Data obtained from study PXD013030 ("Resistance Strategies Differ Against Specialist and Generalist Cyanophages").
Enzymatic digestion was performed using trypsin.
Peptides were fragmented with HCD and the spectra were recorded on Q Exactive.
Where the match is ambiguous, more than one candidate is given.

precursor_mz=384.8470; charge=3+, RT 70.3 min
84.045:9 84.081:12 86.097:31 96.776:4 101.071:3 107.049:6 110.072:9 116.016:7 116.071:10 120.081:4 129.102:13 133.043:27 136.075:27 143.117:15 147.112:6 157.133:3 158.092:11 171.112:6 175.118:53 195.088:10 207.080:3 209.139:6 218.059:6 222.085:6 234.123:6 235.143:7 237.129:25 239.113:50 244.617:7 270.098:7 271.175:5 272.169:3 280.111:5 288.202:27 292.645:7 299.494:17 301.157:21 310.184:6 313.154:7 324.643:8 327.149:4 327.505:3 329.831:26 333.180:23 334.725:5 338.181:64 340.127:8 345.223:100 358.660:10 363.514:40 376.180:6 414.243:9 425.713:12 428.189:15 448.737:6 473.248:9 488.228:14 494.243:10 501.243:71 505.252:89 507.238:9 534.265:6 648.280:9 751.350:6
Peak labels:
86.097,imm. L/I
110.072,imm. H
133.043,imm. C(cam)
136.075,imm. Y
143.117,GL-CO internal
158.092,y(1)-NH3
171.112,GL internal
175.118,y(1)
218.059,C(cam)G internal
239.113,b(2)
244.617,y(4)-NH3 2+
271.175,y(2)-NH3
288.202,y(2)
310.184,a(3)
324.643,b(5) 2+
338.181,b(3)
345.223,y(3)
363.514,precursor-CH4SO 3+
473.248,a(4)
488.228,y(4)-NH3
501.243,b(4)
505.252,y(4)
648.280,b(5)
751.350,y(6)-CH4SO
Interpretation: THVYM(ox)C(cam)GLR, probability 0.99
Chemical formula: C48H77N15O14S2
Theoretical neutral mass: 1151.5216 Da
Bonds covered: 7 of 8
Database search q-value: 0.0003
Observed mass: 1151.519 Da
Stretches of unproven order: T1-H2